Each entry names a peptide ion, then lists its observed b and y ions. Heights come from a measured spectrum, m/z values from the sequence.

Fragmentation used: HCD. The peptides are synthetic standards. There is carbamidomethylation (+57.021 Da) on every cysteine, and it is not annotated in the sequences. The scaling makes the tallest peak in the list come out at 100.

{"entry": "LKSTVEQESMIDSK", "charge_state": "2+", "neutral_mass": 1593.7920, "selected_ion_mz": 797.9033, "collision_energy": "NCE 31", "mz_array": [147.113, 234.145, 242.186, 329.218, 349.172, 462.256, 529.334, 680.328, 741.361, 809.371, 915.478, 937.430, 1066.472, 1133.551, 1165.541, 1246.635, 1266.588, 1353.620, 1361.662], "intensity_array": [16, 60, 48, 8, 28, 16, 16, 28, 48, 20, 4, 24, 72, 4, 28, 8, 32, 100, 8], "label": ["y1+", "y2+", "b2+", "b3+", "y3+", "y4+", "b5+", "y6+", "y13++", "y7+", "b8+", "y8+", "y9+", "b10+", "y10+", "b11+", "y11+", "y12+", "b12+"]}

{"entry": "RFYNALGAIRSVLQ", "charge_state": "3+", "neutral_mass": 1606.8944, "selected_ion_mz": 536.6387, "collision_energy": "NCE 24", "mz_array": [147.076, 260.160, 291.145, 326.664, 358.227, 383.206, 393.745, 411.716, 422.256, 446.261, 447.235, 467.240, 478.798, 581.283, 581.828, 602.362, 625.344, 652.320, 674.878, 715.446, 731.420, 765.404, 786.483, 822.426, 843.505, 893.463, 956.589], "intensity_array": [73, 27, 5, 19, 2, 8, 3, 11, 6, 2, 3, 1, 4, 14, 7, 10, 5, 66, 42, 12, 100, 9, 5, 7, 45, 4, 2], "label": ["y1+", "y2+", "b4++", "b5++", "y6++", "b6++", "y7++", "b7++", "y8++", "y4+", "b8++", "b3+", "y9++", "b4+", "b10++", "y5+", "b11++", "b5+", "b12++", "y6+", "b13++", "b6+", "y7+", "b7+", "y8+", "b8+", "y9+"]}

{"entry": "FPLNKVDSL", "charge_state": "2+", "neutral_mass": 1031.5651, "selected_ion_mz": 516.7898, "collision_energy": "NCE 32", "mz_array": [132.102, 219.134, 245.128, 358.213, 394.729, 407.727, 433.229, 443.256, 451.243, 472.255, 561.324, 600.350, 675.367, 699.419, 788.451, 814.446, 885.504, 901.478], "intensity_array": [12, 17, 15, 2, 3, 2, 2, 100, 1, 2, 11, 3, 44, 4, 47, 6, 21, 2], "label": ["y1+", "y2+", "b2+", "b3+", "y7++", "b7++", "y4+", "y8++", "b8++", "b4+", "y5+", "b5+", "y6+", "b6+", "y7+", "b7+", "y8+", "b8+"]}

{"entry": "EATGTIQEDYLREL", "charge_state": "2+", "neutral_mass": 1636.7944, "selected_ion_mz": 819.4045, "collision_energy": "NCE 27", "mz_array": [201.087, 261.145, 302.135, 359.156, 417.246, 460.204, 530.330, 533.264, 573.288, 589.806, 640.330, 668.841, 689.336, 693.393, 701.346, 719.365, 753.857, 754.883, 808.420, 830.389, 937.463, 945.416, 1065.521, 1108.479, 1178.605, 1221.563, 1279.653, 1336.674, 1377.664, 1437.722], "intensity_array": [14, 3, 8, 3, 32, 11, 20, 3, 6, 4, 2, 2, 2, 24, 6, 18, 4, 2, 31, 2, 51, 2, 100, 2, 46, 2, 15, 26, 3, 11], "label": ["b2+", "y2+", "b3+", "b4+", "y3+", "b5+", "y4+", "y8++", "b6+", "y9++", "y10++", "y11++", "b12++", "y5+", "b7+", "y12++", "b13++", "y13++", "y6+", "b8+", "y7+", "b9+", "y8+", "b10+", "y9+", "b11+", "y10+", "y11+", "b12+", "y12+"]}

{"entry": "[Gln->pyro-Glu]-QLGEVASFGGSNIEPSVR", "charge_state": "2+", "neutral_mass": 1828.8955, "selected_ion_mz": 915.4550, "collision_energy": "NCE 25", "mz_array": [175.119, 274.187, 361.219, 411.187, 458.272, 510.256, 581.293, 587.315, 625.312, 660.831, 668.325, 700.399, 710.365, 803.397, 814.442, 815.393, 872.415, 901.474, 929.436, 958.495, 1015.517, 1162.585, 1243.595, 1249.617, 1320.654, 1372.638, 1419.723], "intensity_array": [12, 2, 2, 32, 100, 54, 45, 33, 1, 5, 9, 5, 6, 2, 7, 3, 5, 7, 2, 14, 50, 23, 17, 36, 19, 4, 2], "label": ["y1+", "y2+", "y3+", "b4+", "y4+", "b5+", "b6+", "y5+", "y12++", "y13++", "b7+", "y6+", "y14++", "y16++", "y7+", "b8+", "b9+", "y8+", "b10+", "y9+", "y10+", "y11+", "b13+", "y12+", "y13+", "b14+", "y14+"]}